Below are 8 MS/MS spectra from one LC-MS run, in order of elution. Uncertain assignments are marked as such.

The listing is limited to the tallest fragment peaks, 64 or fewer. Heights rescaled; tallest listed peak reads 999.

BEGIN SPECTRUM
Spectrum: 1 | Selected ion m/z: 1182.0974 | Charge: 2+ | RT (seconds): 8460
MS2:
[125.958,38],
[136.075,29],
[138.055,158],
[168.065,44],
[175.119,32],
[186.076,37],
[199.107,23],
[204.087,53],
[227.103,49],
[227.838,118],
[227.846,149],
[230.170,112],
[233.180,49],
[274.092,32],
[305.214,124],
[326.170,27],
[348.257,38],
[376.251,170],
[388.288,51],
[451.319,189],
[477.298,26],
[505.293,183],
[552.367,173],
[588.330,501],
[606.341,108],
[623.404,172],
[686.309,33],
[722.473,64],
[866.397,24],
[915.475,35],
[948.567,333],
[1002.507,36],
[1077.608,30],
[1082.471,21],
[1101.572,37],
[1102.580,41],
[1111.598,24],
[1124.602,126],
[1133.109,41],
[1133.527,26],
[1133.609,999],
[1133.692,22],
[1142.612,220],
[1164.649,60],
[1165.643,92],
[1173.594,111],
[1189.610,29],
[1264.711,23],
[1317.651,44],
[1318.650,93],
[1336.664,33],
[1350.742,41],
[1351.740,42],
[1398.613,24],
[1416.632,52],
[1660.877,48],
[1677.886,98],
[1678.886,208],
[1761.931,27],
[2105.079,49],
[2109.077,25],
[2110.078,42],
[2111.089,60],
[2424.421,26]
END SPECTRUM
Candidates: {"[TMTpro]-AET[Phospho]PTESVSEPEVATK[TMTpro]": "99%"}
Modified residues: a TMTpro tag on the N-terminus, phosphorylation on T3 and a TMTpro tag on K16; Mass error: +0.0 ppm; Protein match: DNA ligase 1 (LIG1, P18858); Position in protein: 193-208; Order taken from the database: P4-E6, S7-V8, P11-E12
Marked peaks: {"y1": 451.32, "y2": 552.37, "y3": 623.40, "y4": 722.47, "y6": 948.57, "y7": 1077.61, "y8": 1164.65, "y10": 1350.74, "y13": 1677.89, "b1": 376.25, "b2": 505.29, "b3": 686.31, "b3-H3PO4": 588.33, "b5-H2O": 866.40, "b6-H3PO4": 915.48, "b7-H3PO4": 1002.51, "b7-H2O": 1082.47, "b8-H3PO4": 1101.57, "b10-H3PO4": 1317.65, "a1": 348.26, "a2": 477.30, "prec-H3PO4++": 1133.11, "internal PT": 199.11, "internal EP": 227.10, "internal PEV": 326.17, "whole tag": 305.21, "b8-H3PO4 isotope": 1102.58, "y10 isotope": 1351.74}

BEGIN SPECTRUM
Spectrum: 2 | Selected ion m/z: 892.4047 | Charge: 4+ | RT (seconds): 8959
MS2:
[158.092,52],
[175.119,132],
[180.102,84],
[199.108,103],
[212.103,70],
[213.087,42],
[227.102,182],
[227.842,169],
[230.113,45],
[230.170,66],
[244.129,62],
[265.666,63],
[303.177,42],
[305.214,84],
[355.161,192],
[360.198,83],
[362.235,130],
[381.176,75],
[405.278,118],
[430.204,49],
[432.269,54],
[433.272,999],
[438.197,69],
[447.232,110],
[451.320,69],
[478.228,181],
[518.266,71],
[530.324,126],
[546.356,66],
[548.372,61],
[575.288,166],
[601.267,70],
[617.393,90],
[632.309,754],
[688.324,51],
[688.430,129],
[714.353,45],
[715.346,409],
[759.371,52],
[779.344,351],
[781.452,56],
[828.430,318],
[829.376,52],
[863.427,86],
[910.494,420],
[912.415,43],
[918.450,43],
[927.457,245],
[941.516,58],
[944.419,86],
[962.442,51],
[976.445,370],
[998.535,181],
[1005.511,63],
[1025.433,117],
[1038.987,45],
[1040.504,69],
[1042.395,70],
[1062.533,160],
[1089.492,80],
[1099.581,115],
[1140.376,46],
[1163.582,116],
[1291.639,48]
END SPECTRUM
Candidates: {"[TMTpro]-GAPPPGEPGLS[Phospho]HS[Phospho]GSEQPEQTGLLM[Oxidation]GGASGGAR": "40%", "[TMTpro]-GAPPPGEPGLS[Phospho]HSGS[Phospho]EQPEQTGLLM[Oxidation]GGASGGAR": "35%", "[TMTpro]-GAPPPGEPGLSHS[Phospho]GS[Phospho]EQPEQTGLLM[Oxidation]GGASGGAR": "20%"}
Same sequence; the site is what is uncertain.
Protein match: Basal cell adhesion molecule (BCAM, P50895); Position in protein: 586-618
Marked peaks, assuming the first: {"y1": 175.12, "y3": 303.18, "y4": 360.20, "y5": 447.23, "y6": 518.27, "y7": 575.29, "y8": 632.31, "y9": 779.34, "y11": 1005.51, "y12": 1062.53, "y13": 1163.58, "y14": 1291.64, "y16++": 759.37, "b1": 362.24, "b2": 433.27, "b3": 530.32, "b6": 781.45, "b7": 910.49, "b17++": 1025.43, "y1-NH3": 158.09, "y5-NH3": 430.20, "y9-CH4SO": 715.35, "y10-CH4SO": 828.43, "y11-CH4SO": 941.52, "y12-CH4SO": 998.54, "y13-CH4SO": 1099.58, "b16-H3PO4++": 912.42, "b17-H3PO4++": 976.45, "b19-H3PO4++": 1089.49, "a2": 405.28, "internal EP-CO": 199.11, "internal QT-H2O": 212.10, "internal EP": 227.10, "internal QT": 230.11, "internal EQP": 355.16, "internal PPGE": 381.18, "internal PGEPG": 438.20, "internal PPPGE": 478.23, "whole tag": 305.21}

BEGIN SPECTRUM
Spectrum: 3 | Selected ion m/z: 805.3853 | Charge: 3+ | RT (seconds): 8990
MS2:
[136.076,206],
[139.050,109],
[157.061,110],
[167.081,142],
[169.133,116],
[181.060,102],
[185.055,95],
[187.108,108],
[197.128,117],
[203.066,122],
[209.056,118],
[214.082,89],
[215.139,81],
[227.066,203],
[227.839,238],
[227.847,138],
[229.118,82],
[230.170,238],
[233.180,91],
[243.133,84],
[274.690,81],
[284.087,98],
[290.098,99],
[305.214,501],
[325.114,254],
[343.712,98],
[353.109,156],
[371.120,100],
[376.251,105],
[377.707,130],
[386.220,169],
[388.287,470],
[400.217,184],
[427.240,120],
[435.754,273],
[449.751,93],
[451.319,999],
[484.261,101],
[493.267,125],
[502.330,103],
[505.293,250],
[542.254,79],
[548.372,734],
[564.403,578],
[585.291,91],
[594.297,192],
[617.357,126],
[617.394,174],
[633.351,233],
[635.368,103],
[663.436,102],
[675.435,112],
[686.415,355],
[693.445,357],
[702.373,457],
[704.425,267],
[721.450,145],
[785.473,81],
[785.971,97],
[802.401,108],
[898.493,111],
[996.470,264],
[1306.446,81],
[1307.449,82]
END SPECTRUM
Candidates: {"[TMTpro]-AEQS[Phospho]PVSSDVEVSS[Phospho]PK[TMTpro]": "90%", "[TMTpro]-AEQS[Phospho]PVSSDVEVS[Phospho]SPK[TMTpro]": "5%"}
Same sequence; the site is what is uncertain.
Modified residues: a TMTpro tag on the N-terminus, phosphorylation on S4, phosphorylation on S14 and a TMTpro tag on K16; Mass error: +1.2 ppm; Protein match: Zinc finger protein 423 (ZNF423, Q2M1K9); Position in protein: 601-616; Order taken from the database: S4-V6, S7-V12, S13-S14
Marked peaks, assuming the first: {"y1": 451.32, "y2": 548.37, "y2++": 274.69, "y4": 802.40, "b1": 376.25, "b2": 505.29, "b3": 633.35, "b6": 996.47, "y3-H3PO4": 617.39, "y4-H3PO4": 704.43, "b4-H3PO4": 702.37, "b6-H3PO4": 898.49, "internal SSD": 290.10, "internal PVSSDV": 585.29, "whole tag": 305.21}

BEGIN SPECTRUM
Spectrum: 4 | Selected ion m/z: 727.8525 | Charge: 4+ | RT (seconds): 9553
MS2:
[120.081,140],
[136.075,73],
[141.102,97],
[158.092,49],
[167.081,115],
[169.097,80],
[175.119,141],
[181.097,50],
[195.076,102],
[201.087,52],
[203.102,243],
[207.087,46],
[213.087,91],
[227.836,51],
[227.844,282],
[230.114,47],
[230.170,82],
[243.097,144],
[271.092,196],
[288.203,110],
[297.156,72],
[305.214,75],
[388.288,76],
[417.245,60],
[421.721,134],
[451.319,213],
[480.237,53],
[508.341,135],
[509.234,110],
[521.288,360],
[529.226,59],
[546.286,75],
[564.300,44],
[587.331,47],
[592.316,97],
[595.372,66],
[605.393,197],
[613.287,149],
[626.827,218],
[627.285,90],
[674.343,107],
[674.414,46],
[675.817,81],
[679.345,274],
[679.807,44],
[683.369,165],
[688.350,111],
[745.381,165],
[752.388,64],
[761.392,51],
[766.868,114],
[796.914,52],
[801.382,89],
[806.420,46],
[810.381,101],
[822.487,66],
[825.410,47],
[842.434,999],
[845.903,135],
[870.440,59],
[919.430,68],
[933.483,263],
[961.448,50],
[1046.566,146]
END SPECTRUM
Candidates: {"[TMTpro]-TDPSLDLHS[Phospho]LSSAETQPAQEELR": "98%"}
Modified residues: a TMTpro tag on the N-terminus and phosphorylation on S9; Mass error: -0.5 ppm; Protein match: Protein 4.1 (EPB41, P11171); Position in protein: 141-163; Order taken from the database: T1-D2, P3-D6, L10-E14, T15-Q16
Marked peaks: {"y1": 175.12, "y2": 288.20, "y3": 417.25, "y4": 546.29, "y5": 674.34, "y6": 745.38, "y7": 842.43, "y7++": 421.72, "b2": 521.29, "b6": 933.48, "b7": 1046.57, "b8++": 592.32, "b9++": 675.82, "b14++": 919.43, "y1-NH3": 158.09, "y7-NH3": 825.41, "b9-H3PO4++": 626.83, "b10-H3PO4++": 683.37, "b11-H2O++": 766.87, "b12-H2O++": 810.38, "b13-H2O++": 845.90, "b14-H3PO4++": 870.44, "internal PA-CO": 141.10, "internal PA": 169.10, "internal AE": 201.09, "internal DP": 213.09, "internal TQ": 230.11, "internal QPA": 297.16, "whole tag": 305.21}

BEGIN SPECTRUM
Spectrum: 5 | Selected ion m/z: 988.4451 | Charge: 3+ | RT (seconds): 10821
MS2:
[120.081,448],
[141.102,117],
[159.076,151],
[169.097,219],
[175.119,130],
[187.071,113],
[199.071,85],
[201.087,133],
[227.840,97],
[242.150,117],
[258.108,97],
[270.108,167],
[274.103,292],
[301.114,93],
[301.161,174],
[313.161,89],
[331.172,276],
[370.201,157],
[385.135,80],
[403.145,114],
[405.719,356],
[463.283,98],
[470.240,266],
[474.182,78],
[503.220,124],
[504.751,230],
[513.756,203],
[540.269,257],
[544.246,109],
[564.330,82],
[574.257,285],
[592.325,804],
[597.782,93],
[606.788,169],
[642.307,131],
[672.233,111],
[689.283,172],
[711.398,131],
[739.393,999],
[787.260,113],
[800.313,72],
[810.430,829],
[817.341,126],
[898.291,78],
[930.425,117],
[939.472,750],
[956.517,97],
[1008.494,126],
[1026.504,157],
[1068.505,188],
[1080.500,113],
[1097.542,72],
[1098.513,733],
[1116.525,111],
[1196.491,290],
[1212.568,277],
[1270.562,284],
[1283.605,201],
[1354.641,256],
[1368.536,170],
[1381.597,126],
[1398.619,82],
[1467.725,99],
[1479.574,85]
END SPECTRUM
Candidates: {"[TMTpro]-GTEFAESADAALQGDPALQDAGDSS[Phospho]R": "55%", "[TMTpro]-GTEFAESADAALQGDPALQDAGDS[Phospho]SR": "45%"}
Same sequence; the site is what is uncertain.
Protein match: Glycophorin-C (GYPC, P04921); Position in protein: 98-123
Marked peaks, assuming the first: {"y1": 175.12, "y6": 672.23, "y7": 787.26, "y11": 1196.49, "y13": 1368.54, "b2": 463.28, "b3": 592.33, "b4": 739.39, "b5": 810.43, "b6": 939.47, "b7": 1026.50, "b8": 1097.54, "b9": 1212.57, "b10": 1283.61, "b11": 1354.64, "b12": 1467.73, "y3-H3PO4": 331.17, "y5-H3PO4": 503.22, "y6-H3PO4": 574.26, "y7-H3PO4": 689.28, "y8-H3PO4": 817.34, "y8-NH3": 898.29, "y9-H3PO4": 930.43, "y11-H3PO4": 1098.51, "y13-H3PO4": 1270.56, "y14-H3PO4": 1398.62, "y14-NH3": 1479.57, "b7-H2O": 1008.49, "a3": 564.33, "a4": 711.40, "internal PA-CO": 141.10, "internal SA": 159.08, "internal PA": 169.10, "internal AD": 187.07, "internal AE": 201.09, "internal LQ": 242.15, "internal ADA": 258.11, "internal GDP": 270.11, "internal SAD": 274.10, "internal QGD": 301.11, "internal ESAD": 403.15, "Imm-F": 120.08}

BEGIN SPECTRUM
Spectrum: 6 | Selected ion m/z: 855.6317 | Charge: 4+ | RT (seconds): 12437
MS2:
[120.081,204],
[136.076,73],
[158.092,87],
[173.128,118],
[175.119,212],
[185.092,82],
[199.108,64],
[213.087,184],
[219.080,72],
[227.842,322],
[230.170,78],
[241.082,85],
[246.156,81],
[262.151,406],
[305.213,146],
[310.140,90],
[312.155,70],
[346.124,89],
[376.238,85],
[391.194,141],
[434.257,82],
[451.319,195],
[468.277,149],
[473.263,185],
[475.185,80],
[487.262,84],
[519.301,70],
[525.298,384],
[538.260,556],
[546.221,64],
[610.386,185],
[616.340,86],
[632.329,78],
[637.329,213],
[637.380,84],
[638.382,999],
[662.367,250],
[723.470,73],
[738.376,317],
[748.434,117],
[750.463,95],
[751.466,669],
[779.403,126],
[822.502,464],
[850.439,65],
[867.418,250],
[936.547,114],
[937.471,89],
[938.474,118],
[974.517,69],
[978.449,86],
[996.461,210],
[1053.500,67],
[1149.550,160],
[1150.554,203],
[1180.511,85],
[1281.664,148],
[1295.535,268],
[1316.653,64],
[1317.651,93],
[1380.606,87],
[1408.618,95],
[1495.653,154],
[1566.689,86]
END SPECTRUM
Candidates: {"[TMTpro]-YGLLANTEDPTEM[Oxidation]ASLDS[Phospho]DEETVFESR": "99%"}
Modified residues: a TMTpro tag on the N-terminus, oxidation on M13 and phosphorylation on S18; Mass error: +0.1 ppm; Protein match: Protein FAM174C (FAM174C, Q9BVV8); Position in protein: 103-129; Order taken from the database: T7-D9, P10-D19
Marked peaks: {"y1": 175.12, "y2": 262.15, "y3": 391.19, "y4": 538.26, "y5": 637.33, "y6": 738.38, "y7": 867.42, "y8": 996.46, "b1": 468.28, "b2": 525.30, "b3": 638.38, "b4": 751.47, "b5": 822.50, "b6": 936.55, "b9": 1281.66, "y1-NH3": 158.09, "y8-H2O": 978.45, "y10-H3PO4": 1180.51, "y11-H3PO4": 1295.54, "y12-H3PO4": 1408.62, "y13-H3PO4": 1495.65, "y14-H3PO4": 1566.69, "a3": 610.39, "a4": 723.47, "internal DP-CO": 185.09, "internal PT": 199.11, "internal DP": 213.09, "internal M[Oxidation]A": 219.08, "internal TED": 346.12, "internal PTEM[Oxidation]": 475.19, "internal PTEM[Oxidation]A": 546.22, "Imm-F": 120.08, "Imm-Y": 136.08, "whole tag": 305.21}

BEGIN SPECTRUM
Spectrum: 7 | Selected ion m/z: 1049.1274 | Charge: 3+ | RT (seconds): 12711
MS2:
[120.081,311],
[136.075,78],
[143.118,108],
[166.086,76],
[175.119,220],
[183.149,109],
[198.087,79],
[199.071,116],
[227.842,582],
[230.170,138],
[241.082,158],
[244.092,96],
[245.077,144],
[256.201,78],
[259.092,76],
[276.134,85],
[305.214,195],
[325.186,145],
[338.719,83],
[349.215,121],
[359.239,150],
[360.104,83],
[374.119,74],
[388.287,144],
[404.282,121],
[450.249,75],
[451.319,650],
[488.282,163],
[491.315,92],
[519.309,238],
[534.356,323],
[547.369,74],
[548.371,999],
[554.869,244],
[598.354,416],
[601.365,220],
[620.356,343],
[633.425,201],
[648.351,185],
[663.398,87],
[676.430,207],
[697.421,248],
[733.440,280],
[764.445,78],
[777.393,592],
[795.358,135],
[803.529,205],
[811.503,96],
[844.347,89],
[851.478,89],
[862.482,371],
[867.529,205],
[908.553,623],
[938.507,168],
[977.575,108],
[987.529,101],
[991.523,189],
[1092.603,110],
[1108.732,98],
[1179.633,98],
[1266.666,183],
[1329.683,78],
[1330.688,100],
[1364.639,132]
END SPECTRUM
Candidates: {"[TMTpro]-SVELEES[Phospho]S[Phospho]TDEDFFQSSTDPK[TMTpro]": "55%", "[TMTpro]-SVELEES[Phospho]ST[Phospho]DEDFFQSSTDPK[TMTpro]": "25%", "[TMTpro]-SVELEESS[Phospho]T[Phospho]DEDFFQSSTDPK[TMTpro]": "20%"}
Same sequence; the site is what is uncertain.
Protein match: Serine/threonine-protein kinase LMTK2 (LMTK2, Q8IWU2); Position in protein: 594-614
Marked peaks, assuming the first: {"y1": 451.32, "y2": 548.37, "y3": 663.40, "y4": 764.45, "y5": 851.48, "y6": 938.51, "b2": 491.32, "b3": 620.36, "b4": 733.44, "b5": 862.48, "b6": 991.52, "internal DED": 360.10, "Imm-F": 120.08, "whole tag": 305.21}

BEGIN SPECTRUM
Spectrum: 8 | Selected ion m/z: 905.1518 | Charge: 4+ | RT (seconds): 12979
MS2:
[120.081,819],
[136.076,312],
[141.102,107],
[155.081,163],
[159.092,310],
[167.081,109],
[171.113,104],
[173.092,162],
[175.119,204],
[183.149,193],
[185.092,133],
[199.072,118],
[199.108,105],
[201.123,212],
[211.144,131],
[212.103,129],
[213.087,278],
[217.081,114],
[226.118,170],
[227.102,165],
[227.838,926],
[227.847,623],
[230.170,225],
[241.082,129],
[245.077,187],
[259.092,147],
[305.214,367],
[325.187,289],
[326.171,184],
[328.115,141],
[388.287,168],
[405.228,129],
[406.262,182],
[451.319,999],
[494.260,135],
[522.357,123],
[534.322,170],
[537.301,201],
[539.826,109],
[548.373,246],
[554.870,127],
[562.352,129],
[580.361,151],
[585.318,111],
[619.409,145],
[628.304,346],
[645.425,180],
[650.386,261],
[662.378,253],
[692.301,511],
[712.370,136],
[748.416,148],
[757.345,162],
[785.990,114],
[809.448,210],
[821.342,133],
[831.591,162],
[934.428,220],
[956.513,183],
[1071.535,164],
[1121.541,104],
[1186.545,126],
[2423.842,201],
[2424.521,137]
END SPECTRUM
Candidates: {"[TMTpro]-TQQFFDEM[Oxidation]ADPDLLEES[Phospho]SSLLEPSEM[Oxidation]GR": "40%", "[TMTpro]-TQQFFDEM[Oxidation]ADPDLLEESS[Phospho]SLLEPSEM[Oxidation]GR": "25%", "[TMTpro]-TQQFFDEM[Oxidation]ADPDLLEESSS[Phospho]LLEPSEM[Oxidation]GR": "25%"}
Same sequence; the site is what is uncertain.
Protein match: V-type proton ATPase 116 kDa subunit a 1 (ATP6V0A1, Q93050); Position in protein: 135-162
Marked peaks, assuming the first: {"y1": 175.12, "y6": 692.30, "y7": 821.34, "y8": 934.43, "b1": 406.26, "b2": 534.32, "b3": 662.38, "b4": 809.45, "b5": 956.51, "b6": 1071.54, "y6-CH4SO": 628.30, "y7-CH4SO": 757.35, "internal PDL": 326.17, "internal DPD": 328.12, "Imm-F": 120.08, "whole tag": 305.21}

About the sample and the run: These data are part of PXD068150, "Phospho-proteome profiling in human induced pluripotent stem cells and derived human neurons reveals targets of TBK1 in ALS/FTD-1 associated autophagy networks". Sampled organism(s): Homo sapiens. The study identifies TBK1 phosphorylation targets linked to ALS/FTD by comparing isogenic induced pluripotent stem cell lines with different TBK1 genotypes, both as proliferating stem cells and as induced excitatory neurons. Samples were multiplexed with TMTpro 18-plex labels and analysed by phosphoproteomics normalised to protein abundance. Cell pellets lysed in guanidine HCl, reduced, alkylated, LysC/trypsin digested, TMTpro 18-plex labelled and pooled; TiO2 phosphopeptide enrichment with flow-through kept; high-pH reversed-phase fractionation; Orbitrap LC-MS/MS with HCD MS2. Sample conditions: method: TMTpro 18-plex, Orbitrap HCD MS2. Peptides were generated by digestion with trypsin. MS/MS fragmentation: HCD.